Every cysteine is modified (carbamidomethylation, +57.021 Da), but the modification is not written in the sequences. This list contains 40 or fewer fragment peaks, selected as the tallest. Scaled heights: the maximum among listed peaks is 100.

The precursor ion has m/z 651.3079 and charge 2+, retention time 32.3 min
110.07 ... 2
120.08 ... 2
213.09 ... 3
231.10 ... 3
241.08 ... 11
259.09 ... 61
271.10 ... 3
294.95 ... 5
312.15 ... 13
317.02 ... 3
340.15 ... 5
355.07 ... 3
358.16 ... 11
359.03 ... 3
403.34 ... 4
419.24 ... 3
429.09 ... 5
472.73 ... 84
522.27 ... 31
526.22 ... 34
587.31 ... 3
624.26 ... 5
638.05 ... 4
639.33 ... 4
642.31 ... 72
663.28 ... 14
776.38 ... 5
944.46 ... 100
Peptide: EEVPALHPASHD - 0.90
Precursor error: -2.7 ppm
Intensity explained: 89%
Protein: Protein cordon-bleu (COBL, O75128)
Position in protein: 595-606
Species: Homo sapiens
Identified fragments: 110.07: imm. H, 231.10: a2, 241.08: b2-H2O, 259.09: b2, 271.10: y2, 340.15: b3-H2O, 358.16: b3, 419.24: int(PALH), 472.73: y9 2+, 522.27: y10 2+, 526.22: y5, 639.33: b6, 642.31: prec-H2O 2+, 663.28: y6, 944.46: y9

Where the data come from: The analysed material came from Homo sapiens. Fragment ions were generated by HCD.